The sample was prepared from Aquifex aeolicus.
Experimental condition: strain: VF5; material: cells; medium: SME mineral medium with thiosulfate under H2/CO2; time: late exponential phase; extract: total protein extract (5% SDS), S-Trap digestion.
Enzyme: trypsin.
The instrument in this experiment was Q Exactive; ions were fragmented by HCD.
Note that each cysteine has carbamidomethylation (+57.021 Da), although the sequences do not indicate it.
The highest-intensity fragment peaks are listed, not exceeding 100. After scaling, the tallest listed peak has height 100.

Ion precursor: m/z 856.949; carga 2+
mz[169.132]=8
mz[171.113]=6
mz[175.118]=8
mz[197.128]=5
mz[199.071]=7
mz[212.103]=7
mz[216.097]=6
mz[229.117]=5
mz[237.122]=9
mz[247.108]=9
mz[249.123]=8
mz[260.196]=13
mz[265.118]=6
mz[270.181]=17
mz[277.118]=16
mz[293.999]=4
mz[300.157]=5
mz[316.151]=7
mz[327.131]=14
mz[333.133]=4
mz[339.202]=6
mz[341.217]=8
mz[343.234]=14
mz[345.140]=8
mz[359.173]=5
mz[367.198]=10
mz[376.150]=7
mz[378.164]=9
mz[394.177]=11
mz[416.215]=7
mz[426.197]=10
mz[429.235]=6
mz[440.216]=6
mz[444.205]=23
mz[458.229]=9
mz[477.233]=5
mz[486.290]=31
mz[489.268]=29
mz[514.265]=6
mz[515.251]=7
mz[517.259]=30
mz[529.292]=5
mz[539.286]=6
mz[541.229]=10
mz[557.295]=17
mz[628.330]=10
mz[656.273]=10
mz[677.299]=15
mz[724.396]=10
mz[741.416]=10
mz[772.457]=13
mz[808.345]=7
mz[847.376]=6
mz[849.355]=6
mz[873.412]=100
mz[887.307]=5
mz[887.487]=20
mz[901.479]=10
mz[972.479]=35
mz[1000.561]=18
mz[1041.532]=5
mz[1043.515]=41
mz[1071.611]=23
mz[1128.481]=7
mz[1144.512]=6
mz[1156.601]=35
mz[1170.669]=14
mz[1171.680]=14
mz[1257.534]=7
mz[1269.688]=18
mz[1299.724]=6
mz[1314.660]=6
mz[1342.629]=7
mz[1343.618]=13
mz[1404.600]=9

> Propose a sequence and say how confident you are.
GASEVIIAVPVCPSDAK (99%)

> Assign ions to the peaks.
169.132: int(VP-CO)
171.113: int(AV)
197.128: int(VP)
216.097: b3
229.117: int(EV)
316.151: y3-NH3
327.131: b4-H2O
345.140: b4
416.215: a5
426.197: b5-H2O
429.235: int(SEVI)
444.205: b5
517.259: y5
539.286: b6-H2O
557.295: b6
656.273: int(PVCPSD)
677.299: y6
741.416: b8
873.412: y8
972.479: y9
1043.515: y10
1156.601: y11
1269.688: y12
Probable co-eluting peptide: YTFEVALDASKPEIK (2+, m/z 855.95): y2 260.196, b2 265.118, y4 486.290, b4 541.229, y7 772.457, y8 887.487, y9 1000.561, y11 1170.669